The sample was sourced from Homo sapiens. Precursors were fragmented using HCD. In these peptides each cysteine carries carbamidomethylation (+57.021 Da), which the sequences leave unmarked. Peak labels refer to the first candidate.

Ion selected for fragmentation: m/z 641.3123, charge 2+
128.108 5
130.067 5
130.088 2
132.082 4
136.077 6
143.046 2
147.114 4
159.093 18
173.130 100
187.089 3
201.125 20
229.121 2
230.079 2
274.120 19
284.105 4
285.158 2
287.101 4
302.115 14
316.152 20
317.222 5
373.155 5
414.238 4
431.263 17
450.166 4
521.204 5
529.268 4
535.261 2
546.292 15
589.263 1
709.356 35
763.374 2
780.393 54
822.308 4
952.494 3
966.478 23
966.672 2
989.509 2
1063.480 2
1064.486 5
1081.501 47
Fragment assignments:
- a2, 173.130
- y7, 780.393
- y9, 1081.501
- y6, 709.356
- y8, 966.478
- b2, 201.125
- b3, 316.152
- internal DW-CO, 274.120
- W immonium, 159.093
- y4, 431.263
- y5, 546.292
- internal DW, 302.115
- Y immonium, 136.077
- internal DWA, 373.155
- y3, 317.222
- internal YDNG, 450.166
- internal DNG, 287.101
- y5-NH3, 529.268
- y4-NH3, 414.238
- y1, 147.114
- internal DN, 230.079
- internal ID, 229.121
- y1-NH3, 130.088
- y7-NH3, 763.374
- internal NGI, 285.158
Putative peptide: SIDWAYDNGIK (very high)
Calculated monoisotopic mass: 1280.6037 Da
Precursor error: +4.9 ppm
Backbone bonds with an ion: 8 of 10
Protein match: Carboxypeptidase A4 (CPA4, Q9UI42)
Protein positions: 366-376
Species: Homo sapiens
Order not fixed by the main ion series: S1-I2, G9-I10